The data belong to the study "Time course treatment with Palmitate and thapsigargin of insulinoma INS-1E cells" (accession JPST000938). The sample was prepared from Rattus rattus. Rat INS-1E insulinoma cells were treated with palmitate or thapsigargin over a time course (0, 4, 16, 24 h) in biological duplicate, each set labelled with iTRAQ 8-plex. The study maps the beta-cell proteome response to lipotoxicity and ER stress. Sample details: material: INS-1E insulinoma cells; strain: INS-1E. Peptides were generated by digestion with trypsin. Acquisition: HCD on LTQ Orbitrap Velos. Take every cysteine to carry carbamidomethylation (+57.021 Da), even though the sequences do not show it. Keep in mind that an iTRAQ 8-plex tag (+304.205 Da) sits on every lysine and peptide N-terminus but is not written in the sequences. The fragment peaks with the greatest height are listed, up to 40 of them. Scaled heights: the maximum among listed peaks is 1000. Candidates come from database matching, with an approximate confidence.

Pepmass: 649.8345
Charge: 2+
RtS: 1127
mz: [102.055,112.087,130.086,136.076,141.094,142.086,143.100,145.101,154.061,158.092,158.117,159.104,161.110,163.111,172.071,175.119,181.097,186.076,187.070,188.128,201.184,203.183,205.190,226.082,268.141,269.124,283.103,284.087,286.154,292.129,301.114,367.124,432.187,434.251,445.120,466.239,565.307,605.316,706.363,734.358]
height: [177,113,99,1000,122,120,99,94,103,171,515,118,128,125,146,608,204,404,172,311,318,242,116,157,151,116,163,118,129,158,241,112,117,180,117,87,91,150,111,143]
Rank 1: ENGEVYQR
Confidence in the match: secure, 99%
Precursor error: -1.9 ppm; Intensity explained: 41%; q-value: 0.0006; Protein: Zinc transporter ZIP11 (Slc39a11, Q6P6S2); Protein positions: 147-154; Observed mass: 1297.654 Da
Labelled peaks:
102.06 → E immonium
112.09 → R-NH3 immonium
136.08 → Y immonium
158.09 → y1-NH3
175.12 → y1
283.10 → internal NGE-H2O
301.11 → internal NGE
434.25 → b1
466.24 → y3
565.31 → y4
605.32 → b3
706.36 → a4
734.36 → b4